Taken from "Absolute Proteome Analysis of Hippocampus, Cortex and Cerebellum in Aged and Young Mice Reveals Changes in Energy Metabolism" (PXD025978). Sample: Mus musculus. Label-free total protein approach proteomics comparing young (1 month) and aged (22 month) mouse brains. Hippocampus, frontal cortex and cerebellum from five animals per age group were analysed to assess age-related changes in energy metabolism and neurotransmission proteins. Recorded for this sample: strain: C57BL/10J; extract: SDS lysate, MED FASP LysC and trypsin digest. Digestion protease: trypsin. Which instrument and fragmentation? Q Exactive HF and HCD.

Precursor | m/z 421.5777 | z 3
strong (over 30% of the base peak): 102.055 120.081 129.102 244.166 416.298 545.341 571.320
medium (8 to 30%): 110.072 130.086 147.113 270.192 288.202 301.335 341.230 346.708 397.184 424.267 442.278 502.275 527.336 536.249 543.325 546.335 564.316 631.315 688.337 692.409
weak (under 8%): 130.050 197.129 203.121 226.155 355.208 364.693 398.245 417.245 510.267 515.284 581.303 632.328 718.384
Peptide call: RLATEFELRK (99%)
Modified residues: none
Chemical formula: C56H95N17O16
Theoretical neutral mass: 1261.7143 Da
Matched intensity: 66%
Cleavages seen: 7 of 9
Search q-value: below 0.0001
Precursor neutral mass: 1261.711 Da
Residues the ladder does not order: R1-L2, L8-R9
Assigned peaks: 120.081: Imm-F; 571.320: b5; 102.055: Imm-E; 545.341: y4; 416.298: y3; 129.102: y1-H2O; 442.278: b4; 692.409: y5; 424.267: b4-H2O; 147.113: y1; 341.230: b3; 130.086: y1-NH3; 270.192: b2; 543.325: a5; 346.708: y5++; 718.384: b6